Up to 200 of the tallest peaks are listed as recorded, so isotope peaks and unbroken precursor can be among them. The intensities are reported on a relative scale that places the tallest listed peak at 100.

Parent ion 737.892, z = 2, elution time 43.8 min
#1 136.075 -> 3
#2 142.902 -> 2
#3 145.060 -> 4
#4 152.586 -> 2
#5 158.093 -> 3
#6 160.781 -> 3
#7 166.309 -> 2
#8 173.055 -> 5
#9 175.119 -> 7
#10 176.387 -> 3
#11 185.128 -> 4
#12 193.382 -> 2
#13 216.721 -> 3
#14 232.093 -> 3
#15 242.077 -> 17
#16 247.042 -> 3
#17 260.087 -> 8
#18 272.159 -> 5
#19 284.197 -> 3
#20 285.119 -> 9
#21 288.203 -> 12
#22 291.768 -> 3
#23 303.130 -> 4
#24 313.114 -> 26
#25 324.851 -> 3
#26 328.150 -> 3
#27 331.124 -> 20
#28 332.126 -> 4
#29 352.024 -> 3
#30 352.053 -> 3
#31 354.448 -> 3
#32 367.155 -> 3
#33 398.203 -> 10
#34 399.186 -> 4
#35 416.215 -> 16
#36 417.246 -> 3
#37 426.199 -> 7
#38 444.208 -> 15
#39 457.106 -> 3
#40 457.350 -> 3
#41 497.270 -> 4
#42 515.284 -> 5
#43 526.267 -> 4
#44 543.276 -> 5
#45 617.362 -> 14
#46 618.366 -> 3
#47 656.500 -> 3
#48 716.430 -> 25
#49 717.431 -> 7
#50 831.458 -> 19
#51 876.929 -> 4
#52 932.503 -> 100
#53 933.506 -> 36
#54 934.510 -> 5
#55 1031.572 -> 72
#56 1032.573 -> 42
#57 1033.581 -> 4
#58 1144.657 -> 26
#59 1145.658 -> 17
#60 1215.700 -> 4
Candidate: N(deam)GSALVTDVTVELR - 99%
PTMs: deamidation on N1
Explained intensity: 86%
Cleavages seen: 11 of 13
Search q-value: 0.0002
Observed mass: 1473.769 Da
Peak labels:
145.060  a2
158.093  y1-NH3
173.055  b2
175.119  y1
185.128  int(AL)
232.093  a3
242.077  b3-H2O
260.087  b3
272.159  int(SAL)
284.197  int(ALV)
288.203  y2
303.130  a4
313.114  b4-H2O
331.124  b4
332.126  b4 isotope
416.215  a5
417.246  y3
426.199  b5-H2O
444.208  b5
515.284  a6
543.276  b6
617.362  y5
618.366  y5 isotope
716.430  y6
717.431  y6 isotope
831.458  y7
932.503  y8
933.506  y8 isotope
934.510  y8 2nd isotope
1031.572  y9
1032.573  y9 isotope
1033.581  y9 2nd isotope
1144.657  y10
1145.658  y10 isotope
1215.700  y11

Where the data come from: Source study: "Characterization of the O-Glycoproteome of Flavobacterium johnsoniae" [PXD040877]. Sample species: Flavobacterium johnsoniae UW101. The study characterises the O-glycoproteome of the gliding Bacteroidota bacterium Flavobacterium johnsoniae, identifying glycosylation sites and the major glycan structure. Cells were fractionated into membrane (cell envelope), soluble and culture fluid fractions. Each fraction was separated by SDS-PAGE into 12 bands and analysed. Sample details: strain: UW101; extract: SDS-PAGE gel bands, trypsin digest. Cleavage enzyme: trypsin. Spectra were acquired on Orbitrap Fusion Lumos.